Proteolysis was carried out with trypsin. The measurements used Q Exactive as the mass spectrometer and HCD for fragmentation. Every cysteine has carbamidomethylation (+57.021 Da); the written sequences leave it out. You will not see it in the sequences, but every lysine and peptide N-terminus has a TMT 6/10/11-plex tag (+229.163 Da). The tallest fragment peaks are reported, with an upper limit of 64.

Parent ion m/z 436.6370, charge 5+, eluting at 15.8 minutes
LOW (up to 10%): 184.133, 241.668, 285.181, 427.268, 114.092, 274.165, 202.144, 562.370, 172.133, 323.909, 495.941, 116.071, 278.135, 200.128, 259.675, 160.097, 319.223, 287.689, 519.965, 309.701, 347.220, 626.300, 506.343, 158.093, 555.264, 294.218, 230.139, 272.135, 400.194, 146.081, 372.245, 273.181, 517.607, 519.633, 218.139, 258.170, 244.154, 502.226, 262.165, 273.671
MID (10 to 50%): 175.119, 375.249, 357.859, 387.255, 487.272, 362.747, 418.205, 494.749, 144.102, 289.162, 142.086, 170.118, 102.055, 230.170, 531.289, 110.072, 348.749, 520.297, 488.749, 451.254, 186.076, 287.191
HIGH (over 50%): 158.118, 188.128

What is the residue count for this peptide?
Residues: 15.

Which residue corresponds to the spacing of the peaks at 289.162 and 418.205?
Difference 129.043, in line with glutamate (E) (residue mass 129.043).

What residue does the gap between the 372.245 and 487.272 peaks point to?
Observed 115.027, residue mass 115.027, matched to aspartate (D).

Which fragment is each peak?
175.119 y1 +R, 289.162 y2 +N, 418.205 y3 +E, 531.289 y4 +I, 372.245 b2 +AA, 487.272 b3 +D, 494.749 b7++, 158.093 y1-NH3, 272.135 y2-NH3, 400.194 y3-H2O, 102.055 imm. E, 230.170 intact tag

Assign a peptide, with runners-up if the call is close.
AADESERGM[+15.9949]KVIENR
Est. probability: 99%

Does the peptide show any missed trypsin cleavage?
The missed-cleavage count is 2, with no cut after R7 and K10.

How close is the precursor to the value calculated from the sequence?
Error in ppm: +0.8 (calculated m/z 436.6366).

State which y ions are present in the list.
y1, y2, y3 and y4.